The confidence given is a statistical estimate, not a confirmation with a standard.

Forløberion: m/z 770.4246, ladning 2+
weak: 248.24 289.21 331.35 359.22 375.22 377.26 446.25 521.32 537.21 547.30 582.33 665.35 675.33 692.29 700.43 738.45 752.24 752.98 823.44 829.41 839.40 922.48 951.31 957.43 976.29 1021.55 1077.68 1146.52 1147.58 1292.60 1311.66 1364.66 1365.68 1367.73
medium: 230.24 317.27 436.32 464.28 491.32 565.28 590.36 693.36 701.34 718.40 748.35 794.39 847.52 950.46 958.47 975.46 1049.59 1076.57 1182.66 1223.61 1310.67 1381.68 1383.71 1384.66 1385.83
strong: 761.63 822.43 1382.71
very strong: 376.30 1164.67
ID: (+229.16)-SFTQEQVDK(+229.16) - 0.99
Precursor error: +0.0 ppm | Matched intensity: 76% | Specificity: one end was not made by the enzyme
Fragment matches: a1 289.21, b1 317.27, y1-NH3 359.22, y1 376.30, y1 isotope 377.26, a2 436.32, b2-H2O 446.25, b2 464.28, y2 491.32, a3 537.21, b3-H2O 547.30, b3 565.28, y3 590.36, a4 665.35, b4-H2O 675.33, b4 693.36, y4-H2O 700.43, y4-NH3 701.34, y4 718.40, parent-H2O++ 761.63, a5 794.39, b5 822.43, b5 isotope 823.44, y5-H2O 829.41, y5 847.52, a6 922.48, b6 950.46, b6 isotope 951.31, y6-H2O 957.43, y6-NH3 958.47, y6 975.46, y6 isotope 976.29, b7 1049.59, y7 1076.57, y7 isotope 1077.68, b8-H2O 1146.52, b8-NH3 1147.58, b8 1164.67, y8 1223.61

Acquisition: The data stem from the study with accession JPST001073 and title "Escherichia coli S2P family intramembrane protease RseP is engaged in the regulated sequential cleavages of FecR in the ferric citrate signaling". Organism of origin: Escherichia coli. Recorded for this sample: strain: K-12 ΔrseA ΔrseP (KK377); material: cells; extract: membrane fraction; medium: L broth with 0.4% glucose, 1 mM IPTG, 1 mM cAMP; time: mid-log phase; method: TMT 6-plex, SPS-MS3, Orbitrap Fusion Lumos, CID ion trap MS2; tmt channels: RseP wild type and RseP(E23Q) mutant, 3 replicates each. Cleaved with trypsin. Expect fragment mass errors of up to 0.5 m/z.